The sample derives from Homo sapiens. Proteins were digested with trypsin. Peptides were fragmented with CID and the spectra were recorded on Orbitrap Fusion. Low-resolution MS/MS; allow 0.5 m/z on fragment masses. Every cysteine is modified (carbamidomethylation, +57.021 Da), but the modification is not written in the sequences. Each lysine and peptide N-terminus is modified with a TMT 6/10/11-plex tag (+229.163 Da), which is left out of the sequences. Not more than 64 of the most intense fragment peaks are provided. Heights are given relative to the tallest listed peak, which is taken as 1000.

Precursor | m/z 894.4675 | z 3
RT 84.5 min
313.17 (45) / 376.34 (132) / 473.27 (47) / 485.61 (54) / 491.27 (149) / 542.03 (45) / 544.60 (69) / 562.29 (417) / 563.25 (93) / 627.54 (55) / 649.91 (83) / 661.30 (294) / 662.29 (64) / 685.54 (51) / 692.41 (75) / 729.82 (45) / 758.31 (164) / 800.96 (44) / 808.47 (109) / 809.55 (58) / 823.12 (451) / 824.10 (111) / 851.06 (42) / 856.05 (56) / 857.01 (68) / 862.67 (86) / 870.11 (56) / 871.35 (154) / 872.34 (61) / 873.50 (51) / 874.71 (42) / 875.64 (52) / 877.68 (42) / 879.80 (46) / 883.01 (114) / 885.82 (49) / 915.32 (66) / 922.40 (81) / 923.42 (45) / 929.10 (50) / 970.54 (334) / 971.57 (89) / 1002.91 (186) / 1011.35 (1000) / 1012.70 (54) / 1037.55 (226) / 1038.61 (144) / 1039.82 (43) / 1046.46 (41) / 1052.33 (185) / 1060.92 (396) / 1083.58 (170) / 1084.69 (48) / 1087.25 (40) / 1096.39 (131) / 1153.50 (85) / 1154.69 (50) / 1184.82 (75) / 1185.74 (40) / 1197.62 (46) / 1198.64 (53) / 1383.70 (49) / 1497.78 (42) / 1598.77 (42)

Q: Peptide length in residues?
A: 20 amino acid residues.

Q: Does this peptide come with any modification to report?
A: No.

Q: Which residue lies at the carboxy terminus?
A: The residue is lysine (K).

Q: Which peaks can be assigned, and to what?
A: 376.34 y1, 473.27 y2-H2O, 491.27 y2, 562.29 y3, 563.25 y3+i, 649.91 y9^2, 661.30 y4, 662.29 y4+i, 685.54 y10^2, 692.41 b11^2, 758.31 b5, 808.47 y5, 809.55 y5+i, 823.12 b13^2, 871.35 b6 or b14-H2O^2, 922.40 y6, 923.42 y6+i, 970.54 b7, 971.57 b7+i, 1002.91 y16-H2O^2 or b16-NH3^2, 1011.35 b16^2, 1037.55 y7, 1038.61 y7+i, 1060.92 b17^2, 1083.58 b8, 1084.69 b8+i, 1096.39 b18^2, 1197.62 b9, 1383.70 b11, 1497.78 b12, 1598.77 y12

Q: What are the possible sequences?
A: EENGVLVLNDANFDNFVADK
Confidence in the match: very strong, 99%

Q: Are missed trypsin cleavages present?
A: Count: 0.

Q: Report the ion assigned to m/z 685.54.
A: m/z 685.54 is assigned as y10^2, that is, the last 10 residues (ANFDNFVADK), charge 2+.